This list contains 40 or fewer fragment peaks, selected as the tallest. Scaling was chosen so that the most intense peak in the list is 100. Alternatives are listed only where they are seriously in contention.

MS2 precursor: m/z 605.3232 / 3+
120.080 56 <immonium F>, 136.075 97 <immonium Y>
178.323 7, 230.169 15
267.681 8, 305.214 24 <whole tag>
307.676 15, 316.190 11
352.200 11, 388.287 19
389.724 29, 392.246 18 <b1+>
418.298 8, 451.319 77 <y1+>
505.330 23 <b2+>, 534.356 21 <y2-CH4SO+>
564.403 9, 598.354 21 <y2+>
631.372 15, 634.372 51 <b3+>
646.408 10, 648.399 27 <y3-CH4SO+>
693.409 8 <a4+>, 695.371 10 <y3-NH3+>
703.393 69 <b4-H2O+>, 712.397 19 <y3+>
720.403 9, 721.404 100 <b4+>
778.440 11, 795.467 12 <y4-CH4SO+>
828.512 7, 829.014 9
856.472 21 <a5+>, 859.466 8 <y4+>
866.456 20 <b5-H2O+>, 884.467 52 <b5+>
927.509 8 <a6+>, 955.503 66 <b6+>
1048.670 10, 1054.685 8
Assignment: [TMTpro]-SLESYAFNM[Oxidation]K[TMTpro] 0.99
PTMs: a TMTpro tag on the N-terminus, oxidation on M9 and a TMTpro tag on K10
Formula: C69[13C]14H130N14[15N]4O24S
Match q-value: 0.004
Protein: Heat shock cognate 71 kDa protein (HSPA8, P11142)
Location: 541-550
Species: Homo sapiens
Neutral mass: 1812.948 Da
Order not fixed by the main ion series: none

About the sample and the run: The sample derives from Homo sapiens. Conditions of this sample: strain: SK-N-BE(2)C; material: cells; medium: DMEM with 10% fetal bovine serum; mixed conditions: Regorafenib vs DMSO vehicle, DHODH shRNA knockdown vs LacZ control; fraction: fraction 7. Proteins were subjected to digestion with trypsin. How were the spectra acquired? On Orbitrap Fusion Lumos, using HCD.